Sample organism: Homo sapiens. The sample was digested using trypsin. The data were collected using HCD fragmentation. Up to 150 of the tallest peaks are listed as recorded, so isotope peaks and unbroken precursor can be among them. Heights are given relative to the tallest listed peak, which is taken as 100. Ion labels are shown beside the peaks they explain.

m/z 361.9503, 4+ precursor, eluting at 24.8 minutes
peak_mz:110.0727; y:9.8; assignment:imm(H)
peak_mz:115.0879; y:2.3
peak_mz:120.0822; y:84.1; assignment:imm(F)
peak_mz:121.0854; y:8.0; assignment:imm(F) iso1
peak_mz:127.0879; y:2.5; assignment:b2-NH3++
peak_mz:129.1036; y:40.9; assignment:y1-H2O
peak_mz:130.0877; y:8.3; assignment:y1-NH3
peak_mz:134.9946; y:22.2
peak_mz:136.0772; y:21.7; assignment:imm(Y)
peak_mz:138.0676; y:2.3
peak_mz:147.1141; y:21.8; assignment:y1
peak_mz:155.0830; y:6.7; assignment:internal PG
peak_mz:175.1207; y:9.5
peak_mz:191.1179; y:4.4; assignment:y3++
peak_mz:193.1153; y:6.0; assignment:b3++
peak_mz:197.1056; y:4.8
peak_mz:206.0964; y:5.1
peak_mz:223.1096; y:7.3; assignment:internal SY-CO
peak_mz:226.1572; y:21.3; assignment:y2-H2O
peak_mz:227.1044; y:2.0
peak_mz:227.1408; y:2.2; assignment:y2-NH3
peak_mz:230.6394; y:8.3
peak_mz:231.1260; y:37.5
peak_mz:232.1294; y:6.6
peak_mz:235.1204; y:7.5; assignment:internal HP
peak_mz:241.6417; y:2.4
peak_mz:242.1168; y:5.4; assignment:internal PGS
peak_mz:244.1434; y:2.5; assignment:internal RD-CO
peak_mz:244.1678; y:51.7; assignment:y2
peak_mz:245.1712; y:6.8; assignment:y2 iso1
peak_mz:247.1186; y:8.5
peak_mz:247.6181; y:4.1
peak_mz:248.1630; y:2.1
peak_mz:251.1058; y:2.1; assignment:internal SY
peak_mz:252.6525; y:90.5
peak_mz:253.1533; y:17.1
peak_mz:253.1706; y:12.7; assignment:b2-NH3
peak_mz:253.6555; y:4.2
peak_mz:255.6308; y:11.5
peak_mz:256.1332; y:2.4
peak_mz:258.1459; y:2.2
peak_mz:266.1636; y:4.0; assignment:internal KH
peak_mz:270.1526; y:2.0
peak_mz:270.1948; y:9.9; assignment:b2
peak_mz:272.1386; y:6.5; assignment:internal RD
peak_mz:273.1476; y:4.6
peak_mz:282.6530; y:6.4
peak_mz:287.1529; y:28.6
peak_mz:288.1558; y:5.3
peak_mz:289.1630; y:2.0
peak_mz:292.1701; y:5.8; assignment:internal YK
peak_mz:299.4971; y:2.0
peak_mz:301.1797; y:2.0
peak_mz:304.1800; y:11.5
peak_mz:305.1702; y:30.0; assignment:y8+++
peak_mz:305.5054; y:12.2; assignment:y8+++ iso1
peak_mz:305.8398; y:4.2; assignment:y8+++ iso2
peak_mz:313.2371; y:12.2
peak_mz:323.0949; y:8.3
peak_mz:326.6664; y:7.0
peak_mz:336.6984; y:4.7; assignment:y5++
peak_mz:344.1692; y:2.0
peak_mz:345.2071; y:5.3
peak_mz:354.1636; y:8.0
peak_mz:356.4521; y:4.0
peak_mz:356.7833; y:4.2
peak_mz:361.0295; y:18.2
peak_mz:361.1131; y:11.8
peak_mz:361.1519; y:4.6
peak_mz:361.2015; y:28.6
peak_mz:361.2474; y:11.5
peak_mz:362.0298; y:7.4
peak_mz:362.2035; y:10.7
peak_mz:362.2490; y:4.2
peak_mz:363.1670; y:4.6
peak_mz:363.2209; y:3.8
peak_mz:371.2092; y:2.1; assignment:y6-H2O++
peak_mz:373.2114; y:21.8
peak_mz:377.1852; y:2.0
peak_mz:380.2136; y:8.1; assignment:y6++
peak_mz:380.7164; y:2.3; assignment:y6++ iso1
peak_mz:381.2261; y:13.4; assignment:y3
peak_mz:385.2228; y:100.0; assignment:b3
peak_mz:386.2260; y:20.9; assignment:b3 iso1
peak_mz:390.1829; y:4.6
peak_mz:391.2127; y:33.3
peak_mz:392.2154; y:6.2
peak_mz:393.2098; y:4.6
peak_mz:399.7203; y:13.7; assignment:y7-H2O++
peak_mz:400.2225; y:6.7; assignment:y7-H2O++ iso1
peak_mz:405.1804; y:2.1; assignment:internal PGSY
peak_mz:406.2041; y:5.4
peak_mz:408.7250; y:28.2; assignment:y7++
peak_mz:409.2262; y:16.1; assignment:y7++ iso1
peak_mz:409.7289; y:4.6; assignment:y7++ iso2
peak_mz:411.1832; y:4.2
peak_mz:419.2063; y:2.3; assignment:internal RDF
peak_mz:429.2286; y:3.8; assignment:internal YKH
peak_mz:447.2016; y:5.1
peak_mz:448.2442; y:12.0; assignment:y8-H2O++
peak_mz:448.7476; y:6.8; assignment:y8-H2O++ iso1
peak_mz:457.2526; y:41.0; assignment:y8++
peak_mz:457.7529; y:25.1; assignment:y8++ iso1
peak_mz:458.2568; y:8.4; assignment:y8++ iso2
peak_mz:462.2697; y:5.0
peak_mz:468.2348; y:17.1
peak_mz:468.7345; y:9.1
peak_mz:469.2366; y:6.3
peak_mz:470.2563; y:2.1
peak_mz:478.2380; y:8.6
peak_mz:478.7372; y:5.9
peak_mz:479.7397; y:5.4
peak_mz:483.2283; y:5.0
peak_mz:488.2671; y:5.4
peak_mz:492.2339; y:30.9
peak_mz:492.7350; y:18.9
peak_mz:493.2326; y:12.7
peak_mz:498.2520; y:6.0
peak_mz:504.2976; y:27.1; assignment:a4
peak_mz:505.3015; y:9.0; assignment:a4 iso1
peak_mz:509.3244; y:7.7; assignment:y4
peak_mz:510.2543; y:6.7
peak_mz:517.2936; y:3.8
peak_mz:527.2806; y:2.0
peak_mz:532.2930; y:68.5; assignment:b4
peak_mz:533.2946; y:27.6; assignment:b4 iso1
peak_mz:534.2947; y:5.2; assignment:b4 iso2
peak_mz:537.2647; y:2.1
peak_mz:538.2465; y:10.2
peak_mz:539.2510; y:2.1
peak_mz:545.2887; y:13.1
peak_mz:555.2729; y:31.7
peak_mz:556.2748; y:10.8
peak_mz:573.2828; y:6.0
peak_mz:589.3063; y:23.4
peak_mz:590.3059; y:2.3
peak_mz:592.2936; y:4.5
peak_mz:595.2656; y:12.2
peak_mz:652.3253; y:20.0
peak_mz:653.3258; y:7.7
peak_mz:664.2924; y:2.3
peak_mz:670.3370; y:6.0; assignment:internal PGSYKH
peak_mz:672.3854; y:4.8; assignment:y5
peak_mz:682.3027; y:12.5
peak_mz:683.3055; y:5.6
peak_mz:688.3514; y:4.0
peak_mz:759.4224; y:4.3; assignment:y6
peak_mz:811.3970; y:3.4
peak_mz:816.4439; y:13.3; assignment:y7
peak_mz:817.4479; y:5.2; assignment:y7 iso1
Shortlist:
1. LRDFPGSYKHPK (secure)
Modified residues: none
Mass error: +6.8 ppm
Matched intensity: 51%
Bond coverage: 10 of 11
Species: Homo sapiens
Observed mass: 1443.772 Da